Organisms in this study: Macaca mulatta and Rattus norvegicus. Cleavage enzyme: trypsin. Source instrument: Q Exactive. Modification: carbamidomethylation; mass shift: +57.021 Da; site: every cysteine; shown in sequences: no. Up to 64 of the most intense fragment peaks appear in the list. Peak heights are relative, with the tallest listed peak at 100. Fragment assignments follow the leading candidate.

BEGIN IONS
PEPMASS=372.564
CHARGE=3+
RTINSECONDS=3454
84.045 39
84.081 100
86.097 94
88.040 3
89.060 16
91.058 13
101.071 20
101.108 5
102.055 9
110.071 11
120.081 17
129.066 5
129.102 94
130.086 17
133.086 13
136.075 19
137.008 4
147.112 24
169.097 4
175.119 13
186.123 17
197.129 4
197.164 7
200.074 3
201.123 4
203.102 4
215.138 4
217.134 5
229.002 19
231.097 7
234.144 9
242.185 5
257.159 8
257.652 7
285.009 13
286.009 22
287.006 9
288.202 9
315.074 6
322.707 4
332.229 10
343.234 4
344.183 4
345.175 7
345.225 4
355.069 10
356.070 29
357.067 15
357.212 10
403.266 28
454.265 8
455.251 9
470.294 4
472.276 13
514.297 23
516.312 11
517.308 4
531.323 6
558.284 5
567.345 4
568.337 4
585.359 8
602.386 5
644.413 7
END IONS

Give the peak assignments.
84.081 K-NH3 immonium, 86.097 L/I immonium, 129.102 y1-H2O, 84.045 E-H2O immonium, 403.266 y4, 147.112 y1, 514.297 y5-NH3, 101.071 Q immonium, 130.086 y1-NH3, 472.276 b4, 332.229 y3, 357.212 b6(2+), 455.251 b4-NH3, 102.055 E immonium, 257.159 int(AGK), 585.359 b5, 454.265 b4-H2O, 644.413 y6, 257.652 y5-NH3(2+), 531.323 y5, 101.108 a1, 242.185 b2, 343.234 b3, 344.183 int(LTE), 567.345 b5-H2O, 568.337 b5-NH3, 322.707 y6(2+)

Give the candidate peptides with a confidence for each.
KLTELQAGKK
Confidence: 0.99

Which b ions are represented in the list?
b2, b3, b4, b5 and b6.

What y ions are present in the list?
y1, y3, y4, y5 and y6.